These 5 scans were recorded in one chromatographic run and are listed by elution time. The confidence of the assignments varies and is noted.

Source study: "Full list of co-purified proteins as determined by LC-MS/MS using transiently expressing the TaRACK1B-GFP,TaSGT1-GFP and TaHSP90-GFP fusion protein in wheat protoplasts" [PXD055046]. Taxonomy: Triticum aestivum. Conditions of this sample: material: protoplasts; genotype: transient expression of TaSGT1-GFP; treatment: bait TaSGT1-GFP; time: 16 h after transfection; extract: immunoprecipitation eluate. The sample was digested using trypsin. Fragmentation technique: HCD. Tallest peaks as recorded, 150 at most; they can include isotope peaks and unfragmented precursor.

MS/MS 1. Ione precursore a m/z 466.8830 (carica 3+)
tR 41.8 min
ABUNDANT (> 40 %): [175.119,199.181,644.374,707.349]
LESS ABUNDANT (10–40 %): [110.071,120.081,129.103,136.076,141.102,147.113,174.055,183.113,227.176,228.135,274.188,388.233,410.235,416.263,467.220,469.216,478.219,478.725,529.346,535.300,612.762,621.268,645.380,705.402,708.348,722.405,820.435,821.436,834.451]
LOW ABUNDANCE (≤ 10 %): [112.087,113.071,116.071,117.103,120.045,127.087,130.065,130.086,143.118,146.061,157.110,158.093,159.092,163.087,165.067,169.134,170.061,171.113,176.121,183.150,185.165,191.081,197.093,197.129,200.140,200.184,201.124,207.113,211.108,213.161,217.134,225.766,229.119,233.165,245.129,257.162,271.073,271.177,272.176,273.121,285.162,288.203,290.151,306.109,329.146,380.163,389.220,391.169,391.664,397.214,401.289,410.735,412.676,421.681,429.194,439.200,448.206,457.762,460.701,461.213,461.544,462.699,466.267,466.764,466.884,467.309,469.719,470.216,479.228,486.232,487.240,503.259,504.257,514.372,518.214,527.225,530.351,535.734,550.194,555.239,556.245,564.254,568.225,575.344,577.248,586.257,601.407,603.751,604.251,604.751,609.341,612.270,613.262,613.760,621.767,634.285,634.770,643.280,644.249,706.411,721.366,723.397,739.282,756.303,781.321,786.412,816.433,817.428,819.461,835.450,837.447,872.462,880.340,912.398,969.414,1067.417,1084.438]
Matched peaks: no ion series assigned
Leading candidate: unassigned

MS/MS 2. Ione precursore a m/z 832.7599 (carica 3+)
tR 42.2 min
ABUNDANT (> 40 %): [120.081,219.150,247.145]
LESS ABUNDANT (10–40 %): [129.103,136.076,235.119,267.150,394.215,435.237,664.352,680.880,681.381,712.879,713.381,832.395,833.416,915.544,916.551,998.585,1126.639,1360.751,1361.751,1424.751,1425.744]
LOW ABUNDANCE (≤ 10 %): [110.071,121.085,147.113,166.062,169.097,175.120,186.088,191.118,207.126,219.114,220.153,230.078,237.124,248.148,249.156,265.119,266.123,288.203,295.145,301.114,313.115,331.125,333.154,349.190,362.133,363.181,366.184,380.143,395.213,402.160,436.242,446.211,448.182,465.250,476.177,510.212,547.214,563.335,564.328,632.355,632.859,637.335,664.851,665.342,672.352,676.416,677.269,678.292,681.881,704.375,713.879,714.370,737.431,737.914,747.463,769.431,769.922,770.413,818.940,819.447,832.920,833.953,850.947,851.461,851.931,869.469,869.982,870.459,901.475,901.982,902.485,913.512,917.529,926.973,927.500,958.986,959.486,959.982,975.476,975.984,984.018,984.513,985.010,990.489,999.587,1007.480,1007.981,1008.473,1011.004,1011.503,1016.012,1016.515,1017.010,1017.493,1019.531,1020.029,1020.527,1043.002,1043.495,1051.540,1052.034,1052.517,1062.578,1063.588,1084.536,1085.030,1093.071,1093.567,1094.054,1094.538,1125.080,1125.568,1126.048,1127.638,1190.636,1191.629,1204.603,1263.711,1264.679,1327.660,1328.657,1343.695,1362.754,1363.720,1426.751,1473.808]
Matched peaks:
  110.07 imm(H)
  120.08 imm(F)
  121.09 imm(F) 13C
  136.08 imm(Y)
  169.10 internal-PA
  175.12 y1
  186.09 internal-AN
  191.12 internal-FA-CO
  207.13 internal-PH-CO
  219.11 internal-FA
  219.15 a2
  220.15 a2 13C
  230.08 internal-ND
  235.12 internal-PH
  237.12 internal-TY-CO
  247.15 b2
  248.15 b2 13C
  265.12 internal-TY
  266.12 internal-HQ
  267.15 internal-FF-CO
  295.15 internal-FF
  301.11 internal-AND
  313.12 internal-NDT-H2O
  331.13 internal-NDT
  333.15 internal-FAN
  362.13 internal-DTY-H2O
  363.18 internal-PHQ
  366.18 internal-FFA
  380.14 internal-DTY
  394.22 b3
  402.16 internal-ANDT
  435.24 y3
  436.24 y3 13C
  448.18 internal-FAND
  465.25 b4
  510.21 internal-PHQM[+15.9949]
  563.34 y4
  632.36 y11-CH4SO++
  632.86 y11-CH4SO++ 13C
  664.35 y11++
  664.85 y11++ 13C
  676.42 y5
  680.88 y12-CH4SO++
  681.38 y12-CH4SO++ 13C
  681.88 y12-CH4SO++ 13C2
  712.88 y12++
  713.38 y12++ 13C
  713.88 y12++ 13C2
  850.95 y14++
  901.48 y15++
  901.98 y15++ 13C
  902.49 y15++ 13C2
  915.54 y8
  916.55 y8 13C
  958.99 y16++
  959.49 y16++ 13C
  959.98 y16++ 13C2
  984.02 y17-CH4SO++
  984.51 y17-CH4SO++ 13C
  985.01 y17-CH4SO++ 13C2
  998.59 y9-CH4SO
  999.59 y9-CH4SO 13C
  1016.01 y17++
  1016.52 y17++ 13C
  1017.01 y17++ 13C2
  1019.53 y18-CH4SO++
  1020.03 y18-CH4SO++ 13C
  1020.53 y18-CH4SO++ 13C2
  1051.54 y18++
  1052.03 y18++ 13C
  1062.58 y9
  1063.59 y9 13C
  1126.64 y10-CH4SO
  1127.64 y10-CH4SO 13C
  1190.64 y10
  1191.63 y10 13C
  1360.75 y12-CH4SO
  1361.75 y12-CH4SO 13C
  1362.75 y12-CH4SO 13C2
  1424.75 y12
  1425.74 y12 13C
  1426.75 y12 13C2
Leading candidate: VFFANDTYLPHQM[+15.9949]PAALKPYR as its M+1 isotope - 0.99

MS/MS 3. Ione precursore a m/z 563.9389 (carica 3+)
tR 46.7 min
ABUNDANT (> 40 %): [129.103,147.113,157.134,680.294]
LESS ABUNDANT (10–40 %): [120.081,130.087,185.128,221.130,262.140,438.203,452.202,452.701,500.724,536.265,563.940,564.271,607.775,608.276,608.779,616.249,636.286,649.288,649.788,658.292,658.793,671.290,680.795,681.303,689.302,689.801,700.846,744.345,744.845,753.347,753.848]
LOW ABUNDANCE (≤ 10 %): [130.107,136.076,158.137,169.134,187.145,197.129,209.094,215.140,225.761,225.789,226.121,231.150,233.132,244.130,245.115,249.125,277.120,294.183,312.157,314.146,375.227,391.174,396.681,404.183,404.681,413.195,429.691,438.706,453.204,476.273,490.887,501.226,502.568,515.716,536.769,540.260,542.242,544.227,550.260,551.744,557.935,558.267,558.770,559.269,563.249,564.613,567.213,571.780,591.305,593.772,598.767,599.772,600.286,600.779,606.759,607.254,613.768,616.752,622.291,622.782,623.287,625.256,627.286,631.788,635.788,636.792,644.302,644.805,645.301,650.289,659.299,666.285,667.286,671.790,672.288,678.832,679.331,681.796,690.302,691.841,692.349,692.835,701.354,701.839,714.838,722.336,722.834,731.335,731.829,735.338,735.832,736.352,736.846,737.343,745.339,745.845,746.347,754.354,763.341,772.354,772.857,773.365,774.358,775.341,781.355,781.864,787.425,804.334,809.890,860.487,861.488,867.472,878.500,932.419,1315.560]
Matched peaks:
  120.08 imm(F)
  129.10 y1-H2O
  130.09 y1-NH3
  130.11 y1-H2O 13C
  147.11 y1
  157.13 a2
  158.14 a2 13C
  169.13 internal-PV-CO
  185.13 b2
  187.15 internal-TI-CO
  197.13 internal-PV
  215.14 internal-TI
  244.13 y2-H2O
  245.12 y2-NH3
  249.13 internal-FE-CO
  262.14 y2
  277.12 internal-FE
  312.16 internal-PVD
  314.15 b5++
  375.23 y3
  452.20 b7++
  452.70 b7++ 13C
  453.20 b7++ 13C2
  476.27 y4
  500.72 b8++
  501.23 b8++ 13C
  502.57 y12+++
  540.26 y13+++
  550.26 b9++
  557.94 p-H2O+++
  558.27 p-NH3+++
  563.94 p+++
  564.27 p+++ 13C
  591.31 y5
  598.77 b10-H2O++
  606.76 y10-H2O++
  607.25 y10-NH3++
  607.78 b10++
  608.28 b10++ 13C
  608.78 b10++ 13C2
  627.29 b5
  649.29 b11-H2O++
  649.79 b11-H2O++ 13C
  650.29 b11-H2O++ 13C2
  658.29 b11++
  658.79 b11++ 13C
  659.30 b11++ 13C2
  680.29 y11-H2O++
  680.80 y11-H2O++ 13C
  681.30 y11-H2O++ 13C2
  689.30 y11++
  689.80 y11++ 13C
  690.30 y11++ 13C2
  714.84 b12++
  744.35 y12-H2O++
  744.85 y12-H2O++ 13C
  753.35 y12++
  753.85 y12++ 13C
  754.35 y12++ 13C2
  763.34 b13-H2O++
  772.35 b13++
  772.86 b13++ 13C
  773.37 b13++ 13C2
  774.36 b6
  787.43 y7
  809.89 y13++
Leading candidate: AIKFEFEPVDTIDK, carrying a calcium ion in place of two protons (+37.947 Da) at an undetermined site - 0.90

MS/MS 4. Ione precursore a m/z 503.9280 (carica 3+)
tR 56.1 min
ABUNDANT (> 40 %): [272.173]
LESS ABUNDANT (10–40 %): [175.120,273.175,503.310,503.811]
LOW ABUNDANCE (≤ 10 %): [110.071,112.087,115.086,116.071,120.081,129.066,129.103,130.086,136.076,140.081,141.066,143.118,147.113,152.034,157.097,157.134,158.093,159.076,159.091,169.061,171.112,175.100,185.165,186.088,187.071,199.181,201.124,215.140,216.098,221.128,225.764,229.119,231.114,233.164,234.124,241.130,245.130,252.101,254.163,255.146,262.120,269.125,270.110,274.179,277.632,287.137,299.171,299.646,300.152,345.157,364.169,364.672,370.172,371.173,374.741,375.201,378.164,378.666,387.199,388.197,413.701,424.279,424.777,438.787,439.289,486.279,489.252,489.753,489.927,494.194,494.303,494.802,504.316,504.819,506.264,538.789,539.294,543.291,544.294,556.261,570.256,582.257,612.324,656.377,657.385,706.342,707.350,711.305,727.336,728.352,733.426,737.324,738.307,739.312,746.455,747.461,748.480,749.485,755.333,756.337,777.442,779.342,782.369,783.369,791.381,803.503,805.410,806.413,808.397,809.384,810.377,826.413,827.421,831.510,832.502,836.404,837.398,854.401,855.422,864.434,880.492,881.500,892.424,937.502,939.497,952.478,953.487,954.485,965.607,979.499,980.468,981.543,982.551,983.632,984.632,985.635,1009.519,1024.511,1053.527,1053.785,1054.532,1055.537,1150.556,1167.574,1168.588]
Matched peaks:
  112.09 imm(R-NH3)
  120.08 imm(F)
  129.10 internal-GV-CO
  143.12 internal-VA-CO
  157.10 internal-GV
  158.09 a2
  169.06 b2-NH3
  171.11 internal-VA
  175.12 y1
  186.09 b2
  216.10 internal-NT
  254.16 y2-H2O
  255.15 y2-NH3
  269.13 b3-H2O
  270.11 b3-NH3
  272.17 y2
  273.18 y2 13C
  274.18 y2 13C2
  287.14 b3
  370.17 y3-NH3
  387.20 y3
  489.25 y9++
  538.79 y10++
  539.29 y10++ 13C
  543.29 y5
  544.29 y5 13C
  612.32 y11++
  656.38 y6
  657.39 y6 13C
  727.34 a7
  737.32 b7-H2O
  738.31 b7-NH3
  739.31 b7-NH3 13C
  755.33 b7
  756.34 b7 13C
  826.41 a8
  827.42 a8 13C
  836.40 b8-H2O
  854.40 b8
  1024.51 b10
Leading candidate: ANTFVAEVLGVDPR, carrying a sodium ion in place of a proton (+21.982 Da) at an undetermined site - 0.90

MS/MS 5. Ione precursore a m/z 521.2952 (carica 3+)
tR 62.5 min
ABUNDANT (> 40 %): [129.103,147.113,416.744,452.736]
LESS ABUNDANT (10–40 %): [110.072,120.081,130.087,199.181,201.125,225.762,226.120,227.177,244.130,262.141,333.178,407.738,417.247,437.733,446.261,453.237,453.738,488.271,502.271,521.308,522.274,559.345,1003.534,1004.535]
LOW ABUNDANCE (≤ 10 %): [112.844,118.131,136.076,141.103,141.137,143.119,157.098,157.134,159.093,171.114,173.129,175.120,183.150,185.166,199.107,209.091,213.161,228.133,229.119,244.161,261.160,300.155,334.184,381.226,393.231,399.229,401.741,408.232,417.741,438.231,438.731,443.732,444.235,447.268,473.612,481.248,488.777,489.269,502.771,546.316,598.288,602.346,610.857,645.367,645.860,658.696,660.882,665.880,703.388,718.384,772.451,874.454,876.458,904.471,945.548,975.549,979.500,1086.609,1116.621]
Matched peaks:
  129.10 a2
  130.09 y1-NH3
  147.11 y1
  157.10 b2
  173.13 internal-SL-CO
  185.17 internal-VI-CO
  199.18 internal-LL-CO
  201.13 internal-SL
  213.16 internal-VI
  226.12 b3-H2O
  227.18 internal-LL
  244.13 b3
  262.14 y2
  300.16 internal-IAD
  333.18 y3
  334.18 y3 13C
  446.26 y4
  447.27 y4 13C
  481.25 y9-H2O++
  559.35 y5
  703.39 y13++
  904.47 b9
  975.55 a10
  979.50 y9
  1003.53 b10
  1004.54 b10 13C
  1116.62 b11
Leading candidate: GVSLLLPSDVIIADK with a sodium ion in place of a proton (+21.982 Da) (unlocalised) - 0.90